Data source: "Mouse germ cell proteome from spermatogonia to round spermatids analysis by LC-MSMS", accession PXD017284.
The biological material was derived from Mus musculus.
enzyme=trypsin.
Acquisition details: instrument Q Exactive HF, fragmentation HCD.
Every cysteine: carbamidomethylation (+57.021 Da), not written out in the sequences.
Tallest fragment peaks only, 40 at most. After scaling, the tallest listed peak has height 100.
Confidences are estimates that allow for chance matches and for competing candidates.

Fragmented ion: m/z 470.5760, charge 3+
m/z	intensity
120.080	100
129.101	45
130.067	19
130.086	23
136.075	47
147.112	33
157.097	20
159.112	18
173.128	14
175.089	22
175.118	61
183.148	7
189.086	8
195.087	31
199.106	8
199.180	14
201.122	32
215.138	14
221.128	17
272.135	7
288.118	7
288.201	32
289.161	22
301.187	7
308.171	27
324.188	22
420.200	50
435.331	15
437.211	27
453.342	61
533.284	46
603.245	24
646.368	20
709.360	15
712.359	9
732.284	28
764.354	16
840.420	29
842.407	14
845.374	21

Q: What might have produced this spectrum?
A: {"GHLEPTELLMNR": "99%"}

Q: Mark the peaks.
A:
175.118 → y1
420.200 → y3
533.284 → y4
195.087 → b2
308.171 → b3
437.211 → b4
289.161 → y2
646.368 → y5
764.354 → b7
272.135 → y2-NH3

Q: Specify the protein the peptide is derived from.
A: Zinc finger E-box-binding homeobox 2 (Zeb2, Q9R0G7), residues 1099 to 1110.

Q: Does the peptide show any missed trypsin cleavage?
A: Missed sites: 0.

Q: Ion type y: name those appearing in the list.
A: y1, y2, y3, y4 and y5.